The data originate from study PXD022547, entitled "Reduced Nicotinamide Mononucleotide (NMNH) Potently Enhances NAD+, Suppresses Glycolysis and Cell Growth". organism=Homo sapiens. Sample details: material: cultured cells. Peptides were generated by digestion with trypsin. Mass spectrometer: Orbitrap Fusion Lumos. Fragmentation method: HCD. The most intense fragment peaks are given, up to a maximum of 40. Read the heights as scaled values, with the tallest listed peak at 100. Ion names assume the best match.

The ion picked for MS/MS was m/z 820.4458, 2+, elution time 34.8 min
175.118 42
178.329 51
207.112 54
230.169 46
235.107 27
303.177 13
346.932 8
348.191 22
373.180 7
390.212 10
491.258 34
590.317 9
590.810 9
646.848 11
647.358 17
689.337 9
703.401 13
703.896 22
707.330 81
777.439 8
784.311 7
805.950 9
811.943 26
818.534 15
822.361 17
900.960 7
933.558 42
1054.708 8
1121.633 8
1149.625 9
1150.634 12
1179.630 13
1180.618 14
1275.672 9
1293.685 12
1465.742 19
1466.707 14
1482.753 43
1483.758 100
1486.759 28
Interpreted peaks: [(175.118, "y1"), (303.177, "y2"), (390.212, "y3"), (491.258, "y4"), (707.330, "y6"), (822.361, "y7"), (1179.630, "y8"), (590.317, "y8^2+"), (646.848, "y9^2+"), (703.401, "y10^2+"), (235.107, "b2"), (348.191, "b3"), (818.534, "b5"), (933.558, "b6"), (1149.625, "b8"), (373.180, "y3-NH3"), (1275.672, "y9-NH3"), (207.112, "a2"), (1121.633, "a8"), (811.943, "parent-NH3^2+"), (230.169, "cleaved tag"), (1150.634, "b8 M+1")]
Potential peptides:
1. SFLLK[+229.1629]DSETSQR: 0.99
Molecular formula: C68[13C]4H119N18[15N]O24; Error: -0.6 ppm; Share of listed intensity explained: 58%; Bond coverage: 9 of 11; Measured neutral mass: 1638.877 Da